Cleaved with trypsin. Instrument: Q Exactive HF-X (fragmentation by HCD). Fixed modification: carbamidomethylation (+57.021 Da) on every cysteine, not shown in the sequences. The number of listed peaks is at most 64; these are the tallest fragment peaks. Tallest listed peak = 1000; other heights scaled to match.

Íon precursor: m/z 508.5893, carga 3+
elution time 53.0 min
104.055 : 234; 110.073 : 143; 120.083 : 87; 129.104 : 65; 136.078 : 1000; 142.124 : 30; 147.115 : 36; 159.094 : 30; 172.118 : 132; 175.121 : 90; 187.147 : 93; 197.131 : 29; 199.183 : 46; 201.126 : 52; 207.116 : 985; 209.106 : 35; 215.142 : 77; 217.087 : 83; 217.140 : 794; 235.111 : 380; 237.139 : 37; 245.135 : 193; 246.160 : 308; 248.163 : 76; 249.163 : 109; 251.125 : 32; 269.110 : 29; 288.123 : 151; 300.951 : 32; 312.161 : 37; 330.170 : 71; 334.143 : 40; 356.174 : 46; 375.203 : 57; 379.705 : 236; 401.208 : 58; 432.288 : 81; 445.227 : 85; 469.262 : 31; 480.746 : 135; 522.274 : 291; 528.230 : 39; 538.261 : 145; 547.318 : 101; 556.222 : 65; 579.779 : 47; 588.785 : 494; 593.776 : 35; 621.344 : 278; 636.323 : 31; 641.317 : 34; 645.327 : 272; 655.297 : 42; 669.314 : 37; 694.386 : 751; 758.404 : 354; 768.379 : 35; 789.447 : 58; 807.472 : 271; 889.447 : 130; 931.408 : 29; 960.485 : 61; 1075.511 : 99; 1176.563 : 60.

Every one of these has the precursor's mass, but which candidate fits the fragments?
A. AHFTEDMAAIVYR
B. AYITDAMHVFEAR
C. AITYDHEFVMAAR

The answer is B.

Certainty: 0.99
What each peak is:
  175.121 y1
  246.160 y2
  375.203 y3
  522.274 y4
  621.344 y5
  758.404 y6
  379.705 y6++
  889.447 y7
  445.227 y7++
  960.485 y8
  480.746 y8++
  1075.511 y9
  538.261 y9++
  1176.563 y10
  588.785 y10++
  645.327 y11++
  235.111 b2
  579.779 y10-H2O++
  636.323 y11-H2O++
  207.116 a2
  187.147 internal IT-CO
  197.131 internal IT-H2O
  215.142 internal IT
  217.087 internal TD
  237.139 internal HV
  269.110 internal MH
  288.123 internal TDA
  312.161 internal ITD-H2O
  330.170 internal ITD
  401.208 internal ITDA
  104.055 imm M
  110.073 imm H
  120.083 imm F
  136.078 imm Y